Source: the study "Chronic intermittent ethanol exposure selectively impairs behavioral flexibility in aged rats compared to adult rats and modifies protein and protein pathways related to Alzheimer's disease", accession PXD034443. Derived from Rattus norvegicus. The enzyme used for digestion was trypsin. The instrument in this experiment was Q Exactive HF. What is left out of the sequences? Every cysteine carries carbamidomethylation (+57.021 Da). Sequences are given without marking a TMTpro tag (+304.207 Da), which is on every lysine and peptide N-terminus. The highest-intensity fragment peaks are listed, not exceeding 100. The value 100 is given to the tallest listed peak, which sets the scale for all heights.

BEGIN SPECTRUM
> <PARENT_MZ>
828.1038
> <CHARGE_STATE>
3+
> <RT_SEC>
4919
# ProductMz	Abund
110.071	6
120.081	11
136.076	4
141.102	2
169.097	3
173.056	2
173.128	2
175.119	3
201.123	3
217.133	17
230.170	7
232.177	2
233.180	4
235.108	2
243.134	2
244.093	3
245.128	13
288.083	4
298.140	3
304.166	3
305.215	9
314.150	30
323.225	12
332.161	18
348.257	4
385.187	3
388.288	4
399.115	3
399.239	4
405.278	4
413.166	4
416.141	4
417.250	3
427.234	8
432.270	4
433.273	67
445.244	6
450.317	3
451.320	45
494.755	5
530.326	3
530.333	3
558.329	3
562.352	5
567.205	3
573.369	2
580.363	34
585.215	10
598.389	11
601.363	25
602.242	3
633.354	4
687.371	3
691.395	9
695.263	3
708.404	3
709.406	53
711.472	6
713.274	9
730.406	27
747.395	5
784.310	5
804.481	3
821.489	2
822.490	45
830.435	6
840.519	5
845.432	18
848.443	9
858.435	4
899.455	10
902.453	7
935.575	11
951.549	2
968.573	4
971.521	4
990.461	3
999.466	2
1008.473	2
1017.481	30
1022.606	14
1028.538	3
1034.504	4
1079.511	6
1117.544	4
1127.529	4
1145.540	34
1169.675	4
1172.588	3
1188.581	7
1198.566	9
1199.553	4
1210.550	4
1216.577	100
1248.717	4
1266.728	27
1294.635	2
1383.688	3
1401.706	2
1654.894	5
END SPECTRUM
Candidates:
* QPAEDGDQAPFSLLEEK (secure, 99%)
Modified residues: only the fixed ones
Molecular formula: C97[13C]14H174N22[15N]4O37
Calculated mass: 2481.2884 Da
Precursor mass error: +0.5 ppm
Explained intensity: 78%
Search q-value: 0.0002
Organism: Rattus norvegicus
Precursor neutral mass: 2481.290 Da
Annotated peaks: 1216.577: b9+, 433.273: b1+, 709.406: y3+, 451.320: y1+, 822.490: y4+, 580.363: y2+, 1145.540: b8+, 314.150: int(PFS-H2O), 1017.481: b7+, 1266.728: y8+, 730.406: b4+, 601.363: b3+, 845.432: b5+, 332.161: int(PFS), 217.133: int(PF-CO), 1022.606: y6+, 245.128: int(PF), 935.575: y5+, 120.081: imm. F, 585.215: int(PAEDGD), 1198.566: b9-H2O+, 691.395: y3-H2O+, 305.215: intact tag, 1188.581: a9+, 902.453: b6+, 445.244: int(PFSL), 562.352: y2-H2O+, 1117.544: a8+, 1127.529: b8-H2O+, 1169.675: y7+, 288.083: int(DGD), 1248.717: y8-H2O+, 416.141: int(DGDQ), 413.166: int(PAED), 405.278: a1+, 1199.553: b9-NH3+, 201.123: int(SL), 244.093: int(DQ), 169.097: int(PA), 298.140: int(PAE), 687.371: int(PFSLLE), 558.329: int(PFSLL), 804.481: y4-H2O+, 530.326: b2+, 235.108: int(FS), 173.056: int(DG), 173.128: int(SL-CO), 999.466: b7-H2O+, 141.102: int(PA-CO), 573.369: a3+, 243.134: int(LE)